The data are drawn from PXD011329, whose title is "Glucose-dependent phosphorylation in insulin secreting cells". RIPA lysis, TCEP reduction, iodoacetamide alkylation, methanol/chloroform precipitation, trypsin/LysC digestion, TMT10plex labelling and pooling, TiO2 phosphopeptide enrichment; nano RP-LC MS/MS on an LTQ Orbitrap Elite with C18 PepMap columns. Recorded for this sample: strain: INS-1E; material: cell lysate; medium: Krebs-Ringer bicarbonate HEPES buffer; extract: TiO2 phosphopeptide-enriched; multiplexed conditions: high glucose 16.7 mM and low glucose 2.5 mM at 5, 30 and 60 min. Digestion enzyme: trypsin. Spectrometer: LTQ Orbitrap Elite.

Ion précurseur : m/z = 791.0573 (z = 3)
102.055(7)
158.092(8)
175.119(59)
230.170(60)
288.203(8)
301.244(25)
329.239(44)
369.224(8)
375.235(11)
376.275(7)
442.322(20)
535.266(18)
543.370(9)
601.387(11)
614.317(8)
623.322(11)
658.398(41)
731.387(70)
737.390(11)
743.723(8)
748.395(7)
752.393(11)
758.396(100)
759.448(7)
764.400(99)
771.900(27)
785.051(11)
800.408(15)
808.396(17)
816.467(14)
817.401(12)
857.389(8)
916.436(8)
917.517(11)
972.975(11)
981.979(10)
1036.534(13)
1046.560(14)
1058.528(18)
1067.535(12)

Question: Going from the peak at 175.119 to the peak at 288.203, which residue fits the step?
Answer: The separation is 113.084, consistent with leucine or isoleucine (L/I) at residue mass 113.084.

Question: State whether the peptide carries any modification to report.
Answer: Yes. Modification(s): a TMT 6/10/11-plex tag on the N-terminus, phosphorylation on S13 and carbamidomethylation on C16.

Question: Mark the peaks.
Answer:
precursor-H3PO4³⁺: 758.396
y(6): 731.387
tag ion: 230.170
y(1): 175.119
b(1): 329.239
b(4): 658.398
b(13)-H3PO4²⁺: 771.900
a(1): 301.244
b(2): 442.322
y(4): 535.266
y(15)-H3PO4²⁺: 808.396
y(7)-H3PO4: 800.408
b(8): 1046.560
b(6): 816.467
y(3): 375.235
b(12)²⁺: 737.390
y(18)-H3PO4²⁺: 972.975
precursor-H2O³⁺: 785.051
b(7): 917.517
b(3): 543.370
y(17)-H3PO4²⁺: 916.436
y(1)-NH3: 158.092
y(11)-H3PO4²⁺: 614.317
y(15)²⁺: 857.389
y(2): 288.203
b(5): 759.448
immonium E: 102.055

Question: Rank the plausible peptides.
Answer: (tmt)-VLTDTGTESSPRS(ph)PVC(cam)SLR (highly likely, 95%)

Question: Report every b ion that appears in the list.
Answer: b1, b2, b3, b4, b5, b6, b7, b8 and b12.